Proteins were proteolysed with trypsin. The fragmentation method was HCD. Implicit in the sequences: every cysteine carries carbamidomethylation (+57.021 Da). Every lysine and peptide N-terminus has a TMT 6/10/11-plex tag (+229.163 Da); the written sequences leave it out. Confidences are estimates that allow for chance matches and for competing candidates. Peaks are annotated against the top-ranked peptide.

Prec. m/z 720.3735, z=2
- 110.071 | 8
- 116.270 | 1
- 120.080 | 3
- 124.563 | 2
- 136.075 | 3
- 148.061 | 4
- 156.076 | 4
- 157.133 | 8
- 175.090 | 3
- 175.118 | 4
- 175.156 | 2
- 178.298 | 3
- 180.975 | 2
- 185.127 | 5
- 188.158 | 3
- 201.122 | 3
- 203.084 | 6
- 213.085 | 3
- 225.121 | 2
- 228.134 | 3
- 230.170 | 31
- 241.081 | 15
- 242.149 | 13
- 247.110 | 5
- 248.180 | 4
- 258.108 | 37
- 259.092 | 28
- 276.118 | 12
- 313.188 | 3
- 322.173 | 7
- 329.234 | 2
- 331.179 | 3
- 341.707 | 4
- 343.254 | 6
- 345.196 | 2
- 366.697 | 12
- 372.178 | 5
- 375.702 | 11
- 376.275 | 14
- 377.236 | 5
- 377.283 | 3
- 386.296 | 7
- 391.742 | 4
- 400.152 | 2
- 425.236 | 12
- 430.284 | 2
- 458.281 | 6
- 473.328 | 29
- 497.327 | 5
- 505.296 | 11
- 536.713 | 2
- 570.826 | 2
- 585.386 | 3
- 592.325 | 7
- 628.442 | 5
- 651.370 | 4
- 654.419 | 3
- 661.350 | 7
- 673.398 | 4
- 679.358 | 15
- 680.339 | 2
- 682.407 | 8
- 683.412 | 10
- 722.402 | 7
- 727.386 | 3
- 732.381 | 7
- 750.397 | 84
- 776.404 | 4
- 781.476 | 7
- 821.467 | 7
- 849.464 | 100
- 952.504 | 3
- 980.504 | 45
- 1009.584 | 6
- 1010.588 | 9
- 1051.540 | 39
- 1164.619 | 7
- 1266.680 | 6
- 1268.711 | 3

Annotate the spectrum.
mz,ion
148.061,y1 +E
276.118,y2 +Q
377.236,b1 +F
505.296,b2 +Q
592.325,b3 +S
679.358,b4 +S
750.397,b5 +A
849.464,b6 +V
980.504,b7 +M
1051.540,b8 +A
1164.619,b9 +L
258.108,y2-H2O
259.092,y2-NH3
372.178,y3-NH3
661.350,b4-H2O
732.381,b5-H2O
722.402,a5
821.467,a6
952.504,a7
157.133,internal AL-CO
175.090,internal MA-CO
185.127,internal AL
203.084,internal MA
242.149,internal LQ
313.188,internal ALQ
120.080,imm(F)
230.170,intact tag

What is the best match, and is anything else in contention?
FQSSAVMALQE
ID confidence: confident, 99%

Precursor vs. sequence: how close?
Computed m/z 720.3737, giving -0.3 ppm error.

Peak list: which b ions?
b1, b2, b3, b4, b5, b6, b7, b8 and b9.

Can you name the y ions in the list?
y1 and y2.